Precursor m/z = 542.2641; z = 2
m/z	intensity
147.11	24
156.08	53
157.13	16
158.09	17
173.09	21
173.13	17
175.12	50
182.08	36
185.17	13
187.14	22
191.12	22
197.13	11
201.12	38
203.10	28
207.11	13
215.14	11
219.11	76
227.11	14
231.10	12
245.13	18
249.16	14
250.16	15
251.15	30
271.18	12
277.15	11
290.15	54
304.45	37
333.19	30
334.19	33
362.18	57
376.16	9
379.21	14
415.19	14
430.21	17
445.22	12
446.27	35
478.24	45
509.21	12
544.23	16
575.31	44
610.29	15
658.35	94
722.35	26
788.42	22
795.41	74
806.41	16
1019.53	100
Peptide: [Gln->pyro-Glu]-QLHM[Oxidation]ELASR (confidence 0.99)
Precursor mass error: -3.9 ppm | Intensity explained: 43% | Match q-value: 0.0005 | Precursor neutral mass: 1082.514 Da | Stretches of unproven order: Q1-L2, A7-S8
Fragment ions:
147.11	24	none
156.08	53	none
157.13	16	none
158.09	17	y(1)-NH3
173.09	21	none
173.13	17	none
175.12	50	y(1)
182.08	36	none
185.17	13	none
187.14	22	none
191.12	22	none
197.13	11	a(2)
201.12	38	none
203.10	28	none
207.11	13	b(2)-H2O
215.14	11	none
219.11	76	none
227.11	14	none
231.10	12	none
245.13	18	y(2)-NH3
249.16	14	none
250.16	15	none
251.15	30	none
271.18	12	none
277.15	11	none
290.15	54	none
304.45	37	none
333.19	30	y(3)
334.19	33	a(3)
362.18	57	b(3)
376.16	9	none
379.21	14	none
415.19	14	none
430.21	17	y(7)++
445.22	12	b(4)-CH4SO
446.27	35	y(4)
478.24	45	y(8)-NH3++
509.21	12	b(4)
544.23	16	none
575.31	44	y(5)
610.29	15	none
658.35	94	y(6)-CH4SO
722.35	26	y(6)
788.42	22	none
795.41	74	y(7)-CH4SO
806.41	16	none
1019.53	100	none

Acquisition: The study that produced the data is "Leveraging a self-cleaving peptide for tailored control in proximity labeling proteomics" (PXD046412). The material is from Homo sapiens. Experimental condition: material: cells; extract: streptavidin pull-down of biotinylated proteins. The protease used was trypsin. Instrument | Q Exactive HF. Charge deconvolution was applied to those fragments whose charge was readable.